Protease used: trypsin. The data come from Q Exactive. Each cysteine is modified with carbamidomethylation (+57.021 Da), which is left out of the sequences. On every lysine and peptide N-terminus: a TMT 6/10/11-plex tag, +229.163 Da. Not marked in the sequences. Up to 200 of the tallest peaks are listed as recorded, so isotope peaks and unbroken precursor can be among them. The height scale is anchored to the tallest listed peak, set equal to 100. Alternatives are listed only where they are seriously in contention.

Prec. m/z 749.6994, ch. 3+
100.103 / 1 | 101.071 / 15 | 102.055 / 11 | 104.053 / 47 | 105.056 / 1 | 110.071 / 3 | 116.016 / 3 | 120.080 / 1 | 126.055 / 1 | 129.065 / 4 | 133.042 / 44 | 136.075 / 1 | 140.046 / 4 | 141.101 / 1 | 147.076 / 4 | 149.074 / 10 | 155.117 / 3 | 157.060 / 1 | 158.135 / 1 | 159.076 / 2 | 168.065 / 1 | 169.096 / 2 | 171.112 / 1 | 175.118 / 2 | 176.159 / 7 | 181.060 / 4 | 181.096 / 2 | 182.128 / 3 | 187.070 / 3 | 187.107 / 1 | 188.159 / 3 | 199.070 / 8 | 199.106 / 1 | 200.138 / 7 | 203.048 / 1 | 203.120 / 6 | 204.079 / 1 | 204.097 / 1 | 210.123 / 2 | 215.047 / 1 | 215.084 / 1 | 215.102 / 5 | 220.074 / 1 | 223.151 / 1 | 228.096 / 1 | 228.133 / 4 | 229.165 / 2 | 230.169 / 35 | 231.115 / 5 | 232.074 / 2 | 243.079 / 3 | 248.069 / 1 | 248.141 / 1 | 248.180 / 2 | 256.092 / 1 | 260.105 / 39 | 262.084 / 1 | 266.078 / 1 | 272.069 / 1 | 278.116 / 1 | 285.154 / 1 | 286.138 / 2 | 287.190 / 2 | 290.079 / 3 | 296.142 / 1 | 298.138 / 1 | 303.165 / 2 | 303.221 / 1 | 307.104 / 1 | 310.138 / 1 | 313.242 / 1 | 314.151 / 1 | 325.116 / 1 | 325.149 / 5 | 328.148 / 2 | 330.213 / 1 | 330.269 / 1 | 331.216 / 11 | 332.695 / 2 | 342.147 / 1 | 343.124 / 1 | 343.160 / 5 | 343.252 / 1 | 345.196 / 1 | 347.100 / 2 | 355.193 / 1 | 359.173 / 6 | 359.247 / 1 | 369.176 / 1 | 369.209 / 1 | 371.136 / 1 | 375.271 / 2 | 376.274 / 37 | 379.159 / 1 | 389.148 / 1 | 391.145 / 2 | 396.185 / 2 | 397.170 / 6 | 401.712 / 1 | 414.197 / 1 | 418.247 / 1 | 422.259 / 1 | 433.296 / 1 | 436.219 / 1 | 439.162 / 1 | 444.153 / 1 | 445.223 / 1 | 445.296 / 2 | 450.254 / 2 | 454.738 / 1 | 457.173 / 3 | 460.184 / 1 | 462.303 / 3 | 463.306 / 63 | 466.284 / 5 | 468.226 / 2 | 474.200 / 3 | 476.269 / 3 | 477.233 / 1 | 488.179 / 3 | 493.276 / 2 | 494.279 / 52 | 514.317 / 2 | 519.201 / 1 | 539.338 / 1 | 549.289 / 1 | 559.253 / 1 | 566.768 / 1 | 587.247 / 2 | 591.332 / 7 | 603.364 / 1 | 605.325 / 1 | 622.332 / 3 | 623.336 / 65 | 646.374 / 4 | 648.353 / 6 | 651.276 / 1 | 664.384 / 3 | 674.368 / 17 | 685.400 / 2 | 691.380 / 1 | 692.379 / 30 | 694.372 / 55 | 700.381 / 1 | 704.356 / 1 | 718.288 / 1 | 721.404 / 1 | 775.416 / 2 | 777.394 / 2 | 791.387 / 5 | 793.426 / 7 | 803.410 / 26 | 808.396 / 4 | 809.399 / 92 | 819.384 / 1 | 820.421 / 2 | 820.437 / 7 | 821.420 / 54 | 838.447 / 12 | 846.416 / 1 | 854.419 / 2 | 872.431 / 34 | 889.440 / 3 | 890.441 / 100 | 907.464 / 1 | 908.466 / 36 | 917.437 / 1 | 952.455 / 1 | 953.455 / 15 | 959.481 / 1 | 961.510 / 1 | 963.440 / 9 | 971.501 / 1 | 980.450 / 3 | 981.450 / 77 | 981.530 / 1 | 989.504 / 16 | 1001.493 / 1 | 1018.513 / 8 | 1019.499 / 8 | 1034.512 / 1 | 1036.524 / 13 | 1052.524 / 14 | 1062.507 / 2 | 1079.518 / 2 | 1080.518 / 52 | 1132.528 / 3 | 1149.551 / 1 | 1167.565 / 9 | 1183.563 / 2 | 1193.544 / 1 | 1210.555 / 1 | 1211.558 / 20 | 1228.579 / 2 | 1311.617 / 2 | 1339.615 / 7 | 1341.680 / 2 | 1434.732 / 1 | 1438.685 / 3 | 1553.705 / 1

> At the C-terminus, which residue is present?
K, that is, lysine.

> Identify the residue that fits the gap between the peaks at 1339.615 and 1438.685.
Observed difference: 99.070. Matching residue: valine (V). Residue mass: 99.068.

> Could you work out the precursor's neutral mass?
2246.076 Da; that is (m/z − 1.00728) times 3.

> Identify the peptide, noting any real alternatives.
TYPTECVMQVDACSK [near certain]

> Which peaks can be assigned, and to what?
376.27: y1
463.31: y2
623.34: y3
694.37: y4
809.40: y5
908.47: y6
454.74: y6(2+)
1036.52: y7
1167.57: y8
331.22: b1
494.28: b2
591.33: b3
692.38: b4
821.42: b5
981.45: b6
1080.52: b7
1211.56: b8
1339.62: b9
1438.69: b10
1553.71: b11
359.25: y1-NH3
445.30: y2-H2O
223.15: y2-H2O(2+)
605.33: y3-H2O
303.17: y3-H2O(2+)
791.39: y5-H2O
1018.51: y7-H2O
1019.50: y7-NH3
1149.55: y8-H2O
476.27: b2-H2O
674.37: b4-H2O
803.41: b5-H2O
963.44: b6-H2O
1062.51: b7-H2O
1193.54: b8-H2O
303.22: a1
466.28: a2
664.38: a4
793.43: a5
953.46: a6
1052.52: a7
1183.56: a8
1311.62: a9
159.08: internal DA-CO
171.11: internal PT-CO
181.10: internal PT-H2O
187.07: internal DA
187.11: internal VD-CO
199.11: internal PT
200.14: internal QV-CO
203.12: internal VM-CO
204.08: internal AC-CO
215.10: internal VD
220.07: internal CS-CO
228.13: internal QV
231.12: internal VM
232.07: internal AC
248.07: internal CS
260.11: internal CV
262.08: internal EC-CO
272.07: internal EC-H2O
286.14: internal VDA
290.08: internal EC
310.14: internal PTE-H2O
328.15: internal PTE
343.16: internal QVD
347.10: internal DAC
359.17: internal VMQ
371.14: internal ECV-H2O
389.15: internal ECV
391.15: internal CVM
414.20: internal QVDA
474.20: internal MQVD
488.18: internal PTEC
519.20: internal CVMQ
587.25: internal PTECV
718.29: internal PTECVM
101.07: immonium Q
102.06: immonium E
104.05: immonium M
133.04: immonium C(cam)
136.08: immonium Y
230.17: intact tag
105.06: immonium M iso1